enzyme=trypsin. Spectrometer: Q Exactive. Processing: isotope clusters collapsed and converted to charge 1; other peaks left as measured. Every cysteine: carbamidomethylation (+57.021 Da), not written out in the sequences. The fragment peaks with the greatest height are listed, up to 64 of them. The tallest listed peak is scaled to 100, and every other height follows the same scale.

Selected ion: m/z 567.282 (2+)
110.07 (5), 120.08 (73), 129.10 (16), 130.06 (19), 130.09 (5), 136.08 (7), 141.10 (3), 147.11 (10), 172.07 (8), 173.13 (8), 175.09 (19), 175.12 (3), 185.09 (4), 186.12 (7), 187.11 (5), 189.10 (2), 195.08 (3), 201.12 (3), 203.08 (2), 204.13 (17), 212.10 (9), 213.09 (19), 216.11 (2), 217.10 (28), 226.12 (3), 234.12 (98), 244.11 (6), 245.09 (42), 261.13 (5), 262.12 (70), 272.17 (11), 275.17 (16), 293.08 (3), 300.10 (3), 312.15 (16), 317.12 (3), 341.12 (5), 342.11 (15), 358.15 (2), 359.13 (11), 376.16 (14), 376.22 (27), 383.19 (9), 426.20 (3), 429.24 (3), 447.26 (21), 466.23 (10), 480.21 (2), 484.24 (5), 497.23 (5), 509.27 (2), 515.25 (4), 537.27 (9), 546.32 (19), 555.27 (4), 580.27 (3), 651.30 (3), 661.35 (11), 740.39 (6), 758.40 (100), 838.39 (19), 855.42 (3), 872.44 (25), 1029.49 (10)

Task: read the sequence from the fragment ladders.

The precursor sits at m/z 567.282 with charge 2+, so the neutral mass is 1132.549 Da.

For the y series, read from the C-terminus and start from water plus a proton (19.018):
y1 147.11: +128.09 = K
y2 204.13: +57.02 = G
y3 275.17: +71.04 = A
y4 376.22: +101.05 = T
y5 447.26: +71.04 = A
y6 546.32: +99.06 = V
y7 661.35: +115.03 = D
y8 758.40: +97.05 = P
y9 872.44: +114.04 = N
Gap from the last y ion to MH+: 261.12 = maybe F + N; order not shown

Starting from a proton (1.007), the b series reads from the N-terminus:
b2 262.12: +261.11 = maybe F + N; order not shown
b3 376.16: +114.04 = N

Partial sequence: [261.11]NPDVATAGK.

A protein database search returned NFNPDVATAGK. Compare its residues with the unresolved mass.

261.11 Da is NF, whose residues add up to 261.111.
Whole peptide: calculated 1132.551 Da, measured 1132.549.

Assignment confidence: 99%
Fragment ions:
758.40	y8
234.12	a2
120.08	imm. F
262.12	b2
245.09	b2-NH3
376.22	y4
872.44	y9
447.26	y5
546.32	y6
213.09	int. PD
204.13	y2
129.10	y1-H2O
312.15	int. PDV
275.17	y3
376.16	b3
359.13	b3-NH3
661.35	y7
147.11	y1
383.19	int. PDVA
212.10	int. NP
186.12	y2-H2O
244.11	b2-H2O
740.39	y8-H2O
130.09	y1-NH3
484.24	int. PDVAT
187.11	y2-NH3
185.09	int. PD-CO
429.24	y5-H2O
855.42	y9-NH3
426.20	int. NPDV
358.15	b3-H2O